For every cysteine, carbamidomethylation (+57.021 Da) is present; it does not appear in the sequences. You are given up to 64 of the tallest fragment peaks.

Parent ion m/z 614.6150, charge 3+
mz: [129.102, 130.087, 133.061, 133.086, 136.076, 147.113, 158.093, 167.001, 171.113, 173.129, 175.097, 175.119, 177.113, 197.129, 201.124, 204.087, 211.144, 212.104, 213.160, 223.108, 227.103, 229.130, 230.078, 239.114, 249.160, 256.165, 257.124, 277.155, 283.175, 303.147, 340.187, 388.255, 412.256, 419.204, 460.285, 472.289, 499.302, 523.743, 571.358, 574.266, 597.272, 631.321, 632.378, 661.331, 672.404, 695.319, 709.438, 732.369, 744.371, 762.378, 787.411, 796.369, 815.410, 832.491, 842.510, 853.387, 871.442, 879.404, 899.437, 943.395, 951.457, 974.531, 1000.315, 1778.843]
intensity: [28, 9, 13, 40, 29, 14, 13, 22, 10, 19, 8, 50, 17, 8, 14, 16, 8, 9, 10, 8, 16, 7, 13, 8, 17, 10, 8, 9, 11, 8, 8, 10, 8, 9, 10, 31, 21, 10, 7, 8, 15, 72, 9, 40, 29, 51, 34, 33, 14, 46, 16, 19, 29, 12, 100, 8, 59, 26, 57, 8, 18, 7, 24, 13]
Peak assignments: y1 (175.119), y5 (695.319), y6 (796.369), y7 (943.395), b3 (419.204), b5 (661.331), b6 (762.378), b7 (899.437), b8++ (523.743), b9++ (574.266), y1-NH3 (158.093), y5-CH4SO (631.321), y6-CH4SO (732.369), y7-CH4SO (879.404), b6-H2O (744.371), a7 (871.442)
Shortlist:
- FDRLETHM[+15.9949]TPEM[+15.9949]FR (99%)
PTMs: oxidation on M8 and oxidation on M12
Chemical formula: C79H120N22O25S2
Calculated mass: 1840.8236 Da
Explained intensity: 39%
Neutral mass: 1840.823 Da
Stretches of unproven order: F1-R3, L4-E5, P10-F13

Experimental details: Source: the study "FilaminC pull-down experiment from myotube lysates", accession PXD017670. The study covers Homo sapiens and Mus musculus. Experimental condition: strain: C2 myotubes; material: myotube lysate pull-down eluate (gel band). Proteolysis was carried out with trypsin. The mass spectrometer used for acquisition was Q Exactive. Where isotope peaks gave a fragment's charge, it was converted to its singly charged m/z.